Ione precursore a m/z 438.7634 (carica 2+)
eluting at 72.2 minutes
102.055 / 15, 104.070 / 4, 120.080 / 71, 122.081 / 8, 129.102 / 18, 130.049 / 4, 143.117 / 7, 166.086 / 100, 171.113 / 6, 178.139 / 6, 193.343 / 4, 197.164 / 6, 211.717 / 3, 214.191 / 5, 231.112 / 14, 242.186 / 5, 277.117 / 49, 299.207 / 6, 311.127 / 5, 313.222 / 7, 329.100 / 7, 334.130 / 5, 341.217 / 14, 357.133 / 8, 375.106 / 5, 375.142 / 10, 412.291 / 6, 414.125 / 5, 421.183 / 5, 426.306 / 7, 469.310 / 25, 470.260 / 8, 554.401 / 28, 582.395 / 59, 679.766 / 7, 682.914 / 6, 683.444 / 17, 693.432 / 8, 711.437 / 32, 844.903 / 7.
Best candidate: KLGLGLEF, 99%
Modified residues: none | Precursor error: +0.7 ppm | Source protein: Non-selective voltage-gated ion channel VDAC1 (VDAC1, P21796) | Residues: 274-281
Fragment matches: immonium E = 102.055, immonium F = 120.080, LG-CO internal = 143.117, y1 = 166.086, LG internal = 171.113, a2 = 214.191, b2 = 242.186, y2-H2O = 277.117, b3 = 299.207, LGLG internal = 341.217, b4 = 412.291, b5 = 469.310, a6 = 554.401, b6 = 582.395, a7 = 683.444, b7-H2O = 693.432, b7 = 711.437

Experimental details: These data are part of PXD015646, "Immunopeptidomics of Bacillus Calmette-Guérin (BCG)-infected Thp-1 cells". Sample details: organism: Homo sapiens infected with Mycobacterium bovis BCG; strain: THP-1; material: macrophage-like cells (PMA-differentiated); treatment: infection with BCG-GFP; extract: HLA class I-bound peptides (W6/32 immunoprecipitation); fraction: pooled odd HPLC fractions. Take into account that no protease digestion was applied to these peptides. The measurements were made on Orbitrap Fusion Lumos.